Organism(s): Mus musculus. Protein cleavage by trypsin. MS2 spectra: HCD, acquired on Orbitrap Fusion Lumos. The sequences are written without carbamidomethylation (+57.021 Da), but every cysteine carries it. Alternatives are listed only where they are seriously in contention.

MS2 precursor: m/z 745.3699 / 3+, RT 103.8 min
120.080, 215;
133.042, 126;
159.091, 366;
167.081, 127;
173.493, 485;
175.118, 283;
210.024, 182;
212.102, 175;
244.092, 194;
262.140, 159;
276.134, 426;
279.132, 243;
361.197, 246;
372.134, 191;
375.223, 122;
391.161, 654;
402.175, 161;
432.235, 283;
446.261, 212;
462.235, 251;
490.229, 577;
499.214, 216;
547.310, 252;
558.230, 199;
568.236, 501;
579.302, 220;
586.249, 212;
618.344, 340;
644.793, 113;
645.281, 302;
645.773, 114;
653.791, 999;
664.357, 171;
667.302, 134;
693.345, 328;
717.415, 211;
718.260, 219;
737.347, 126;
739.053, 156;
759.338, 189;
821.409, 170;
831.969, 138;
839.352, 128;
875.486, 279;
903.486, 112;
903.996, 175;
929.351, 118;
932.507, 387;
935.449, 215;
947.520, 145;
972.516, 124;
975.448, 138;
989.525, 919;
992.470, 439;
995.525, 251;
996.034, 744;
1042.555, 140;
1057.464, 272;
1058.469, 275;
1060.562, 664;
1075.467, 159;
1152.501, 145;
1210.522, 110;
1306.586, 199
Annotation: 120.080 = imm. F; 262.140 = y2; 276.134 = b2; 375.223 = y3; 391.161 = b3; 446.261 = y4; 462.235 = a4; 490.229 = b4; 499.214 = int PSAGGE; 547.310 = y5; 618.344 = y6; 717.415 = y7; 875.486 = y9; 932.507 = y10; 989.525 = y11; 1042.555 = y12-H2O; 1057.464 = b11-H2O; 1058.469 = b11-H2O+i; 1060.562 = y12; 1075.467 = b11
Peptide call: FQDVPSAGGESVAGGGTVATALDK
How sure: 0.99
Could also be: none
Molecular formula: C95H152N26O36
Share of listed intensity explained: 39%
Bond coverage: 14 of 23
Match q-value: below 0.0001
Species: Mus musculus
Observed mass: 2233.088 Da
Likely interfering peptide: AGDWQCPNPGCGNQNFAWR (3+, m/z 745.65): 175.118 = y1; 244.092 = b3; 361.197 = y2; 432.235 = y3; 558.230 = b5; 579.302 = y4; 693.345 = y5; 718.260 = b6; 821.409 = y6; 929.351 = b8; 935.449 = y7; 992.470 = y8; 1152.501 = y9